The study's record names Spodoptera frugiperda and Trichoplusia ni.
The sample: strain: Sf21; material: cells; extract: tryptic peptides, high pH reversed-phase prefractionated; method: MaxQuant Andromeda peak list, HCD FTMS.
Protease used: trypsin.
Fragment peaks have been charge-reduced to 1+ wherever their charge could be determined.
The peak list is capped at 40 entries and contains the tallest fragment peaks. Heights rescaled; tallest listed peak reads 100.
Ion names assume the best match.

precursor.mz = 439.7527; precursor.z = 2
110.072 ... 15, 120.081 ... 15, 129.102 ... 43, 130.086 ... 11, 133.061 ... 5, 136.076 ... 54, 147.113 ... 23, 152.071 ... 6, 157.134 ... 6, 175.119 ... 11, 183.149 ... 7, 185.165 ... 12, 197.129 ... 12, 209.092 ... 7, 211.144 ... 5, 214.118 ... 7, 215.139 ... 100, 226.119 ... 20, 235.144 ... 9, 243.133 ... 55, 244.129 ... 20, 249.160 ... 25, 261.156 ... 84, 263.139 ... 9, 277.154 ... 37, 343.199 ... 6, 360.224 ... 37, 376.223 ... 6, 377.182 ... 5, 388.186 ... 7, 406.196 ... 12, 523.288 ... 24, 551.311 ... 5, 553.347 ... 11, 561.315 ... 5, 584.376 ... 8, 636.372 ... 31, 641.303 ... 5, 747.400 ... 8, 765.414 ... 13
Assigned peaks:
147.113 → y1
261.156 → y2
360.224 → y3
523.288 → y4
636.372 → y5
765.414 → y6
243.133 → b2
129.102 → y1-H2O
130.086 → y1-NH3
244.129 → y2-NH3
343.199 → y3-NH3
747.400 → y6-H2O
215.139 → a2
214.118 → int(VN)
235.144 → int(YV-CO)
249.160 → int(LY-CO)
263.139 → int(YV)
277.154 → int(LY)
376.223 → int(LYV)
377.182 → int(YVN)
388.186 → int(ELY-H2O)
406.196 → int(ELY)
136.076 → Y immonium
Candidate: LELYVNK (very strong, 99%)
Formula: C41H67N9O12 | Precursor error: -0.1 ppm | Matched intensity: 80% | Bond coverage: 6 of 6 | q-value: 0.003 | Order not fixed by the main ion series: none